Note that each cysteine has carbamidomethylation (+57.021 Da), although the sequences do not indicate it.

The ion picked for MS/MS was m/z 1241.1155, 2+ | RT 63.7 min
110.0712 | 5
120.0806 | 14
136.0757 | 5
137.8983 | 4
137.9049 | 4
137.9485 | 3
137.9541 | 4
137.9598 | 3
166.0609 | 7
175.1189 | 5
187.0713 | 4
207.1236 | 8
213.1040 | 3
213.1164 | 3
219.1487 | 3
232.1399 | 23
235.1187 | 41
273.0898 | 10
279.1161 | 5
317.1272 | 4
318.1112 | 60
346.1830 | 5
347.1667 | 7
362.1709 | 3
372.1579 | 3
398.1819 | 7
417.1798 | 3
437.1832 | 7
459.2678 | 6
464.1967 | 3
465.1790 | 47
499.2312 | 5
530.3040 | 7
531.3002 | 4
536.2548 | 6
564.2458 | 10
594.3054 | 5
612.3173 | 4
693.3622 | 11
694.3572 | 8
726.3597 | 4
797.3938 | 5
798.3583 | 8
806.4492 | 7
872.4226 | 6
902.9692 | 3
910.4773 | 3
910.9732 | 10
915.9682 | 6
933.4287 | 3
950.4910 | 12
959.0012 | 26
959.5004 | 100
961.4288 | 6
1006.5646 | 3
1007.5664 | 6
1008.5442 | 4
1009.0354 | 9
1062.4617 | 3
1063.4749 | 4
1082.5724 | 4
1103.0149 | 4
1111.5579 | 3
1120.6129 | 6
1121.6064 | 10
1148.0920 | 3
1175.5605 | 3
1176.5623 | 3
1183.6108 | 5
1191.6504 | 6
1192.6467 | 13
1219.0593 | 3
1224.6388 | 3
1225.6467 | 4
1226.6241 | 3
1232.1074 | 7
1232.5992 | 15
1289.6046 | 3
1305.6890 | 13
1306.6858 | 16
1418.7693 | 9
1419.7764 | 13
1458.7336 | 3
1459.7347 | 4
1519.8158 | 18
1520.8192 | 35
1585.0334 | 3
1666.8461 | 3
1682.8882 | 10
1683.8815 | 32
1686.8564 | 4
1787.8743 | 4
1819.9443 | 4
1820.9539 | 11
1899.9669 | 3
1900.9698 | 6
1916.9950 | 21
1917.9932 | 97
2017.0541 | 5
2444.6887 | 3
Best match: N[Deamidated]AMFVPHYTLNAN[Deamidated]SIIYALNGR
Confidence: 80%
Not ruled out: N[Deamidated]AMFVPHYTLNANSIIYALN[Deamidated]GR, probability 10%; N[Deamidated]AMFVPHYTLN[Deamidated]ANSIIYALNGR, probability 5%
Taxon: Glycine max
Observed mass: 2480.216 Da
Identified fragments (top candidate):
110.0712 immonium H
120.0806 immonium F
136.0757 immonium Y
175.1189 y1
187.0713 b2
207.1236 PH-CO internal
232.1399 y2
235.1187 PH internal
279.1161 MF internal
318.1112 b3
346.1830 y3
398.1819 PHY internal
459.2678 y4
465.1790 b4
499.2312 PHYT internal
530.3040 y5
536.2548 a5
564.2458 b5
612.3173 PHYTL internal
693.3622 y6
726.3597 PHYTLN internal
798.3583 b7
806.4492 y7
910.9732 y16 2+
933.4287 a8
950.4910 y17-H2O 2+
959.5004 y17 2+
961.4288 b8
1006.5646 y9
1009.0354 y18 2+
1062.4617 b9
1082.5724 y19 2+
1121.6064 y10
1148.0920 y20 2+
1175.5605 b10
1176.5623 b10 M+1
1183.6108 y21 2+
1192.6467 y11
1232.1074 p-H2O 2+
1232.5992 p-NH3 2+
1289.6046 b11
1306.6858 y12
1419.7764 y13
1520.8192 y14
1666.8461 y15-NH3
1683.8815 y15
1820.9539 y16
1899.9669 y17-H2O
1900.9698 y17-NH3
1917.9932 y17
2017.0541 y18

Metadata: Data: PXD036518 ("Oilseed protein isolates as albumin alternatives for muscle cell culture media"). Sample conditions: organism: Glycine max; material: soybean protein isolate; extract: alkaline extraction, acid precipitation, soluble at pH 7.2, ultrafiltration 3 kDa. Proteins were subjected to digestion with trypsin. For these measurements the instrument was Orbitrap Exploris 480 and fragmentation was done by HCD.